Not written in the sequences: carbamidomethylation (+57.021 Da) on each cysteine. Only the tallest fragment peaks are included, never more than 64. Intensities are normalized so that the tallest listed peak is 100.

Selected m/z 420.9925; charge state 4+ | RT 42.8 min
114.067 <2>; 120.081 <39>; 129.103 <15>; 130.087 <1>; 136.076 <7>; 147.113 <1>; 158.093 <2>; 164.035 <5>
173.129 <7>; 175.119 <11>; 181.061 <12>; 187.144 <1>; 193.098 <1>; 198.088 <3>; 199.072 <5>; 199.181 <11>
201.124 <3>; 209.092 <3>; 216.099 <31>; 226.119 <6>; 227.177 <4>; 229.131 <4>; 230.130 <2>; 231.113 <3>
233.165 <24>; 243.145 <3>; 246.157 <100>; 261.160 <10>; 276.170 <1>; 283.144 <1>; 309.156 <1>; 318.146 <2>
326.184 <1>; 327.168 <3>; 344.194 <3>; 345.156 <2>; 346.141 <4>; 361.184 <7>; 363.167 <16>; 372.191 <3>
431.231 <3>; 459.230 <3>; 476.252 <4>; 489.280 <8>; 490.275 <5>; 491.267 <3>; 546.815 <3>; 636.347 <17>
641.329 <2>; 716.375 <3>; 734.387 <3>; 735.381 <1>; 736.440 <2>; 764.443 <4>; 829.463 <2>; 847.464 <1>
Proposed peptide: SQFLLLTNKFKDAR
Certainty: firm
PTMs: none
Chemical formula: C77H125N21O21
Monoisotopic mass: 1679.9359 Da
Mass error: +3.0 ppm
Bonds covered: 11 of 13
Protein match: Poly(A)-specific ribonuclease PNLDC1 (PNLDC1, Q8NA58)
Residues: 456-469
Protein's organism: Homo sapiens
Fragment matches:
120.081  immonium F
158.093  y1-NH3
175.119  y1
198.088  b2-H2O
199.072  b2-NH3
199.181  internal-LL-CO
216.099  b2
227.177  internal-LL
229.131  y2-NH3
233.165  internal-FL-CO
243.145  internal-NK
246.157  y2
261.160  internal-FL
276.170  internal-KF
326.184  internal-TNK-H2O
344.194  internal-TNK
345.156  b3-H2O
346.141  b3-NH3
361.184  y3
363.167  b3
431.231  y7-NH3^2+
459.230  b4-NH3
476.252  b4
489.280  y4
490.275  y8^2+
546.815  y9^2+
636.347  y5
764.443  y6

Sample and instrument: Sample organism: Homo sapiens. The sample was digested using trypsin. Fragmentation = HCD.